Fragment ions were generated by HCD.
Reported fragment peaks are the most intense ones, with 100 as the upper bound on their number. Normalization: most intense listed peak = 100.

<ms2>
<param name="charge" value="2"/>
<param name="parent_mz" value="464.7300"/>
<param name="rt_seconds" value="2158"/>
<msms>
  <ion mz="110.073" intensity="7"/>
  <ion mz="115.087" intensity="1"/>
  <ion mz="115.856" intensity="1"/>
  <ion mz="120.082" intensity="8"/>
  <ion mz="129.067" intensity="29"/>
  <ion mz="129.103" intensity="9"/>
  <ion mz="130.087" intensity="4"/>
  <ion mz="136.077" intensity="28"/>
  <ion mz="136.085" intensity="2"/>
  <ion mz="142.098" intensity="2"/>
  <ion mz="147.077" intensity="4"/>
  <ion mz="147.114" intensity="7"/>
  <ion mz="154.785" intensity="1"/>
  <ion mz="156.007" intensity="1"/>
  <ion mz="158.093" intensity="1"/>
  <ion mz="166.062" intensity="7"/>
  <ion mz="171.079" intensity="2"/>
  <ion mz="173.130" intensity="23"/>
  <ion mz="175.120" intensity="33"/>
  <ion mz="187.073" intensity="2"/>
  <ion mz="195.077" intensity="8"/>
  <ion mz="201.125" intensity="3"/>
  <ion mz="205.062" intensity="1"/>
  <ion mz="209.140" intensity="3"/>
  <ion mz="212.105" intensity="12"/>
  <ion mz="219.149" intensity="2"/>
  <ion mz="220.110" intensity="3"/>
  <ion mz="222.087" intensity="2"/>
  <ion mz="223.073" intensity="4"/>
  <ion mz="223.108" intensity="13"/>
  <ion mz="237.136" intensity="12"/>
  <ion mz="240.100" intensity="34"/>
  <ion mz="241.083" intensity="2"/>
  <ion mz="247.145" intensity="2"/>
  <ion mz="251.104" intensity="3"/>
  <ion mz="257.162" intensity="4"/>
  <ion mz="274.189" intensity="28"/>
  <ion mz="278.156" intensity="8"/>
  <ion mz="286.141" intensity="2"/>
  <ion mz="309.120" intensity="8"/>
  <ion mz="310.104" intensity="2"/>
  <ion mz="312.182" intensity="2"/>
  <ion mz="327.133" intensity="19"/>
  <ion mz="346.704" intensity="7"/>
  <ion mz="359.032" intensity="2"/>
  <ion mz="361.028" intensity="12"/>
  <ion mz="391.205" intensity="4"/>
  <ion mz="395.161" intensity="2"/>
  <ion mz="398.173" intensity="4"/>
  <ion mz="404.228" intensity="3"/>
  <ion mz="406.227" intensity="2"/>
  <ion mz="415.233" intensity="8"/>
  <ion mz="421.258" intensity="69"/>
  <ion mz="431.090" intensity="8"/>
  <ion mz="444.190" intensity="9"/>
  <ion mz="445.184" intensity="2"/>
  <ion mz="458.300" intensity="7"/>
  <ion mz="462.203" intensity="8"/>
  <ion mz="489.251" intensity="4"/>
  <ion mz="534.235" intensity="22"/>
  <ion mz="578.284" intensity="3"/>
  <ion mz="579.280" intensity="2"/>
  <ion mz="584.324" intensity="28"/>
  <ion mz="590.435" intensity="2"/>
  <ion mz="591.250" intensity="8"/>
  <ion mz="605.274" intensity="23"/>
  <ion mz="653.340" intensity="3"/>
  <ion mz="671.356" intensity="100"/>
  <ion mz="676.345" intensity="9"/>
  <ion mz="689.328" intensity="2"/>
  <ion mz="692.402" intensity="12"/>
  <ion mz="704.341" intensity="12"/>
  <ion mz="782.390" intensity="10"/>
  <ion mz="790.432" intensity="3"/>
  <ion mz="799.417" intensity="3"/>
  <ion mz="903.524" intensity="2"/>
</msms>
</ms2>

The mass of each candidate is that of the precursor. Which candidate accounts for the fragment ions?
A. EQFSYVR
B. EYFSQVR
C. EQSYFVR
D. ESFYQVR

C fits best. Number of matched b and y ions: 4 for A, 3 for B, 6 for C and 3 for D.

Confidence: secure
Assignments:
- 175.120: y_1
- 274.189: y_2
- 421.258: y_3
- 584.324: y_4
- 671.356: y_5
- 799.417: y_6
- 158.093: y_1-NH3
- 257.162: y_2-NH3
- 404.228: y_3-NH3
- 653.340: y_5-H2O
- 782.390: y_6-NH3
- 391.205: y_6-H2O^2+
- 240.100: b_2-H2O
- 241.083: b_2-NH3
- 327.133: b_3-H2O
- 219.149: int(FV-CO)
- 223.108: int(SY-CO)
- 247.145: int(FV)
- 251.104: int(SY)
- 398.173: int(SYF)
- 120.082: imm F
- 136.077: imm Y